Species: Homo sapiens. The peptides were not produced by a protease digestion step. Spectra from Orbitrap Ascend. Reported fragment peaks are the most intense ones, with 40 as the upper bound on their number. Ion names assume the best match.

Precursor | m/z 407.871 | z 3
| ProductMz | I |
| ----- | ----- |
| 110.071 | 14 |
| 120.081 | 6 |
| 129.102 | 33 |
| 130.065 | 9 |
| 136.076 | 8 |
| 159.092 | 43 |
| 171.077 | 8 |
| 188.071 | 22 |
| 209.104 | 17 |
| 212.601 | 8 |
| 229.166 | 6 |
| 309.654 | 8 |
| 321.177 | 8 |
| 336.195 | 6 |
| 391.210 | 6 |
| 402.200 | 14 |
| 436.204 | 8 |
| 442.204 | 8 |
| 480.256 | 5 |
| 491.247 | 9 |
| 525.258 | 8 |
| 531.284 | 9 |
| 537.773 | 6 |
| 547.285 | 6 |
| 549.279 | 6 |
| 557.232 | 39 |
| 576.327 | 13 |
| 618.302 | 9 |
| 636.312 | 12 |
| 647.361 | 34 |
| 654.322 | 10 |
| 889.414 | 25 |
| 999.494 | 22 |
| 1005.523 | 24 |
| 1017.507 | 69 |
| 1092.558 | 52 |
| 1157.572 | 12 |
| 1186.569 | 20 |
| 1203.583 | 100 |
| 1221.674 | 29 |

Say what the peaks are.
ion	m/z
y_4	576.327
y_5 +A	647.361
y_8 +SRD	1005.523
y_9 +S	1092.558
b_8	889.414
b_9 +K	1017.507
y_9-H2O++	537.773
b_4-H2O	442.204
b_5-H2O	557.232
b_8-H2O++	436.204
b_9-H2O	999.494
Imm-W	159.092

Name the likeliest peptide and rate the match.
ESSRDASRKW 99%